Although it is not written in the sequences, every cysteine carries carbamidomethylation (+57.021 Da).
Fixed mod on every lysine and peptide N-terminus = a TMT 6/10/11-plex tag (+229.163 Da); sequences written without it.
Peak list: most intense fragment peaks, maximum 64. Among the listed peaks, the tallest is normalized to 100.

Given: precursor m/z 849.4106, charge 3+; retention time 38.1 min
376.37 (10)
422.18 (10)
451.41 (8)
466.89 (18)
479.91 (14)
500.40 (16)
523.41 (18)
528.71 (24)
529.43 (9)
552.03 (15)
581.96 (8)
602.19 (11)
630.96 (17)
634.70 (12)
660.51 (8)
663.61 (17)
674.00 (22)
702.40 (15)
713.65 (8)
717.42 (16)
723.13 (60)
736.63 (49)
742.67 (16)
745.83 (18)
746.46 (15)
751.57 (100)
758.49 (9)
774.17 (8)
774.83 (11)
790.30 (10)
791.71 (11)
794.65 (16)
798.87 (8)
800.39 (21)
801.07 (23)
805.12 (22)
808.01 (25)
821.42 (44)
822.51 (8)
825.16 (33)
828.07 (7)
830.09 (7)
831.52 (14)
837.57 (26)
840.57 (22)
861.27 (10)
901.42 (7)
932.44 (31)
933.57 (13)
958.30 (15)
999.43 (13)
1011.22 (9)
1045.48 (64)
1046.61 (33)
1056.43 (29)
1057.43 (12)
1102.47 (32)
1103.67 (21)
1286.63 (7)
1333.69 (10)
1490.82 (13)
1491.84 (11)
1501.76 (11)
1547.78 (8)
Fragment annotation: 376.37 = y_1, 479.91 = y_9-98(2+), 500.40 = y_8(2+), 528.71 = y_9(2+), 552.03 = b_12(2+), 581.96 = y_11-98(2+), 602.19 = y_10(2+), 630.96 = y_11(2+), 674.00 = y_13-98(2+) or y_12(2+), 702.40 = y_14-98(2+), 717.42 = y_6-98, 723.13 = y_13(2+), 736.63 = b_16-18(2+), 745.83 = b_16(2+), 751.57 = y_14(2+), 758.49 = y_5, 774.83 = b_17(2+), 790.30 = b_8, 794.65 = y_16-98(2+), 798.87 = y_15-18(2+), 808.01 = y_15(2+), 830.09 = y_17-98(2+), 861.27 = b_9, 901.42 = y_8-98, 932.44 = b_10, 933.57 = b_10+i, 958.30 = b_22-98(2+) or y_9-98, 999.43 = y_8, 1045.48 = b_11, 1046.61 = b_11+i, 1056.43 = y_9, 1057.43 = y_9+i, 1102.47 = b_12, 1103.67 = b_12+i, 1286.63 = b_14, 1490.82 = b_16, 1491.84 = b_16+i, 1501.76 = y_14, 1547.78 = b_17
Match: ASGSGGGSAALGPSGFGPSGGS[Phospho]GTK
Confidence in the match: low
Could also be: ASGSGGGSAALGPSGFGPSGGSGT[Phospho]K [low]
Source protein: Bromodomain-containing protein 2 (BRD2, P25440); Protein positions: 590-614; Species: Homo sapiens; Observed mass: 2545.210 Da

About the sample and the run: The sample was sourced from Homo sapiens. The study examines how short (3 h) amino acid withdrawal remodels the phosphoproteome of cytosolic and nuclear fractions of HEK293T cells. Fractionated samples from fed and starved cells were combined by TMT labelling, enriched for phosphopeptides and split into high-pH fractions. The protein sample was treated with trypsin for digestion. Instrument: Orbitrap Fusion Lumos (fragmentation by CID). Fragment masses are of low resolution, good to about 0.5 m/z.